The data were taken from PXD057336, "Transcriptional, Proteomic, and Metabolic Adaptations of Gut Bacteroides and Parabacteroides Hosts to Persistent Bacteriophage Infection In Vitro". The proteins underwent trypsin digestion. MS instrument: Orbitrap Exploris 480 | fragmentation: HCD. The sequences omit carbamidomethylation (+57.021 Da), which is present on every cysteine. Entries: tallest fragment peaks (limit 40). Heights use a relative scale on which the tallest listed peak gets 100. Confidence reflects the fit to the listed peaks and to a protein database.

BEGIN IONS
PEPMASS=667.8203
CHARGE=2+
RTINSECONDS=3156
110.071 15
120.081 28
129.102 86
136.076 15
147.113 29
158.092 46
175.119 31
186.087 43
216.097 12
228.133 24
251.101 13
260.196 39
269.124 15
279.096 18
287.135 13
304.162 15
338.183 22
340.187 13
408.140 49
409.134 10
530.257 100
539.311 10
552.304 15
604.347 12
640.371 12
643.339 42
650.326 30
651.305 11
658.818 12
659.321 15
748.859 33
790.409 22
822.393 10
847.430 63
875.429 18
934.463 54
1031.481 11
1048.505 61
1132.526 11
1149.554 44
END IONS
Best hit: NATNSGFLPEER (0.99)
Modifications: none
Elemental formula: C56H87N17O21
Calculated monoisotopic mass: 1333.6262 Da
Error: -0.1 ppm
Intensity explained: 58%
Precursor neutral mass: 1333.626 Da
Order taken from the database: N1-A2, P9-E10
Peak identities: 175.119: y1, 304.162: y2, 530.257: y4, 643.339: y5, 790.409: y6, 847.430: y7, 934.463: y8, 1048.505: y9, 1149.554: y10, 186.087: b2, 287.135: b3, 1031.481: b10, 1132.526: y10-NH3, 269.124: b3-H2O, 158.092: a2, 658.818: parent-H2O 2+, 216.097: int(TN), 340.187: int(LPE), 120.081: imm. F, 659.321: parent-H2O 2+ isotope